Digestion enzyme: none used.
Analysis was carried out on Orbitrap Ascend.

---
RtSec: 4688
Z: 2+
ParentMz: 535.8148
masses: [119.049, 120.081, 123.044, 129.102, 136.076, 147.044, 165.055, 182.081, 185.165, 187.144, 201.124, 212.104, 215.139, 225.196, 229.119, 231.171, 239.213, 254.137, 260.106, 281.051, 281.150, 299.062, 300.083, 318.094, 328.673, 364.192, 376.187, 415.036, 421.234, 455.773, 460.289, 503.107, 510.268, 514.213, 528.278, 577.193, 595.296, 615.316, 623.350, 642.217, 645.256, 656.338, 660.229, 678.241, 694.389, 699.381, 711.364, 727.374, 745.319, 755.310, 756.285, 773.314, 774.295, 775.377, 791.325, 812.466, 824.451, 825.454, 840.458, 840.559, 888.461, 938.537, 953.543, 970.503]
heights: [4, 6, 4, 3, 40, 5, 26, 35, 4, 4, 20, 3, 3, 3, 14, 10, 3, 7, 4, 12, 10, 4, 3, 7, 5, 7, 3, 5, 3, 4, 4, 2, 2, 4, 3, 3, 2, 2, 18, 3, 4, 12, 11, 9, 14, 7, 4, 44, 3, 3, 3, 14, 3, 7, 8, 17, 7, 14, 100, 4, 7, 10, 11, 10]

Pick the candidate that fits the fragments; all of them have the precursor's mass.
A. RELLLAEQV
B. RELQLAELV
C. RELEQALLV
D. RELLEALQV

C.

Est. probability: 99%
Labelled peaks:
231.171	y2
328.673	b5(2+)
364.192	b6(2+)
510.268	b4-H2O
528.278	b4
656.338	b5
699.381	a6
727.374	b6
812.466	a7
840.458	b7
953.543	b8
Apparently also in the isolation window: DSDMQTLVY [z=2] - y1 182.081, y2 281.150, b3 318.094, b5 577.193, b6 678.241, b7 791.325